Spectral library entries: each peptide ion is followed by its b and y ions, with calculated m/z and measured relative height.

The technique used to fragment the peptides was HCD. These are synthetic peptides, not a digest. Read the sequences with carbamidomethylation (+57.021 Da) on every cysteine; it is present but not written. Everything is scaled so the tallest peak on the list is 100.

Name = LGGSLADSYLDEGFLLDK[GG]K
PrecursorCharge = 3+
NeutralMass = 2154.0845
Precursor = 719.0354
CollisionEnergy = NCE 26
	m=147.113 h=8.00 "y1"
	m=171.113 h=29.00 "b2"
	m=228.134 h=11.00 "b3"
	m=315.166 h=17.00 "b4"
	m=365.727 h=8.00 "y5^2"
	m=389.251 h=45.00 "y2"
	m=428.250 h=13.00 "b5"
	m=439.261 h=6.00 "y6^2"
	m=467.771 h=8.00 "y7^2"
	m=499.287 h=11.00 "b6"
	m=504.278 h=56.01 "y3"
	m=614.314 h=15.00 "b7"
	m=617.362 h=100.00 "y4"
	m=646.348 h=8.00 "y10^2"
	m=701.346 h=12.00 "b8"
	m=730.446 h=75.98 "y5"
	m=771.396 h=12.00 "y12^2"
	m=828.909 h=28.00 "y13^2"
	m=864.410 h=75.00 "b9"
	m=877.514 h=26.00 "y6"
	m=920.970 h=18.99 "y15^2"
	m=934.536 h=50.98 "y7"
	m=964.486 h=18.01 "y16^2"
	m=977.494 h=8.00 "b10"
	m=992.997 h=37.99 "y17^2"
	m=1021.507 h=81.01 "y18^2"
	m=1063.578 h=17.00 "y8"
	m=1092.521 h=28.00 "b11"
	m=1178.605 h=39.99 "y9"
	m=1278.585 h=26.00 "b13"
	m=1291.689 h=16.00 "y10"
	m=1425.653 h=16.00 "b14"
$$$$

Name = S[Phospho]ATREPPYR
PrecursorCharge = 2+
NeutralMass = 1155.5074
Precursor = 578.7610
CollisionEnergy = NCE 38
	m=175.119 h=54.98 "y1"
	m=266.648 h=3.00 "y4^2"
	m=338.182 h=3.00 "y2"
	m=409.219 h=6.00 "y6^2"
	m=435.235 h=7.00 "y3"
	m=459.743 h=7.00 "y7^2"
	m=495.262 h=81.01 "y8^2"
	m=532.288 h=100.00 "y4"
	m=661.330 h=16.00 "y5"
$$$$

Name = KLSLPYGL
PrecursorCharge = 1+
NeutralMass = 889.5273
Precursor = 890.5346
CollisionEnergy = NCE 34
	m=189.123 h=2.00 "y2"
	m=242.186 h=7.00 "b2"
	m=329.218 h=6.00 "b3"
	m=352.187 h=16.00 "y3"
	m=442.302 h=39.99 "b4"
	m=449.239 h=100.00 "y4"
	m=539.355 h=2.00 "b5"
	m=562.324 h=12.00 "y5"
	m=649.356 h=1.00 "y6"
	m=702.419 h=5.00 "b6"
	m=759.440 h=4.00 "b7"
$$$$